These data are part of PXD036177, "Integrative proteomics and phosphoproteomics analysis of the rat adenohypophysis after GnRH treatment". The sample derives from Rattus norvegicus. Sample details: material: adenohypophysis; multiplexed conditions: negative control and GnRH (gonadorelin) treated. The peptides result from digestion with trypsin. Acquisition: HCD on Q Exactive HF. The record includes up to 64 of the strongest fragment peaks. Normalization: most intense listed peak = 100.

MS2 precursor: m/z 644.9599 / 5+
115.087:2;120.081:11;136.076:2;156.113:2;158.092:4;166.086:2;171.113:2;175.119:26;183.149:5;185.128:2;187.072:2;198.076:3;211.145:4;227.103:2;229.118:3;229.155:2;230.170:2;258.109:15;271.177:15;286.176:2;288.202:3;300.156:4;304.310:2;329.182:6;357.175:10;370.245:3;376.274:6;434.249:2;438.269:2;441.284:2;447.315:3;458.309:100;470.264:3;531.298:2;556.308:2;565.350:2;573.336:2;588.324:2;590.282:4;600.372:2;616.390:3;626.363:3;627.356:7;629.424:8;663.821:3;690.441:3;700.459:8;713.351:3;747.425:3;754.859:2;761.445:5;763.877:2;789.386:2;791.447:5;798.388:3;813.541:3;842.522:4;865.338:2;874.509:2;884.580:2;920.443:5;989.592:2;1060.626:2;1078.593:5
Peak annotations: 120.08 Imm-F; 230.17 intact tag; 376.27 y1; 590.28 b9^2; 629.42 y4; 663.82 b10^2; 700.46 y5; 713.35 b11^2; 754.86 b12-H2O^2; 763.88 b12^2; 798.39 b13-H2O^2; 813.54 y6; 884.58 y7; 920.44 b15^2
Interpretation: [+229.1629]-NDANPETHAFVTSPEIVTALAIAGT[-18.0106]LK[+229.1629]
Estimated confidence: 0.40